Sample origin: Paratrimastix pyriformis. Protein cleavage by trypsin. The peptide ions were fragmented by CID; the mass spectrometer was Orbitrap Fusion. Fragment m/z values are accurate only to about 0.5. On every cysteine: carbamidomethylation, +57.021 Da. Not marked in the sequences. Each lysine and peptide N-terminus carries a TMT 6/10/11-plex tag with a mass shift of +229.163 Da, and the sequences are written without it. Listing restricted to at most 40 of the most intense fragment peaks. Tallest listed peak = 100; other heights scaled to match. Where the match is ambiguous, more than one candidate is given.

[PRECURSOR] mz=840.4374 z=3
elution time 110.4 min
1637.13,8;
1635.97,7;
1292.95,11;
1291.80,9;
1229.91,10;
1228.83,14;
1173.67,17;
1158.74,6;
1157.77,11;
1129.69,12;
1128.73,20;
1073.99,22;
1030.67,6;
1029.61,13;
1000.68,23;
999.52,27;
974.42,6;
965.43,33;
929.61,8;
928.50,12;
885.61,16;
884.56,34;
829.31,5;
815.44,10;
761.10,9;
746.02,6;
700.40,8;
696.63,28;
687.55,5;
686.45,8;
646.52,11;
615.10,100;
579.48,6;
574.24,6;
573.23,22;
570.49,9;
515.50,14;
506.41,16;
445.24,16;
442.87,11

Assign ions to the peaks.
y8(2+) (442.87), y4 (445.24), b8(2+) (515.50), y5 (573.23), y5 iso1 (574.24), b9(2+) (579.48), b10(2+) (615.10), y11(2+) (646.52), y6 (686.45), b11(2+) (696.63), b5 (700.40), y13(2+) (746.02), b12(2+) (761.10), b6 (815.44), y8 (884.56), y8 iso1 (885.61), b7 (928.50), b7 iso1 (929.61), b16-H2O(2+) (965.43), b16(2+) (974.42), y9 (999.52), b8 (1029.61), b8 iso1 (1030.67), b18(2+) (1073.99), y10 or b19-H2O(2+) (1128.73), b9 (1157.77), b9 iso1 (1158.74), b10 (1228.83), b10 iso1 (1229.91), y11 (1291.80), b13 (1635.97), b13 iso1 (1637.13)

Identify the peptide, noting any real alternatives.
1. VNGTVDLTQAYEDPTLQAQAR (confidence 99%)

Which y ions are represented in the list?
y4, y5, y6, y8, y9, y11 and y13.

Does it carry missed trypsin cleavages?
No missed cleavages.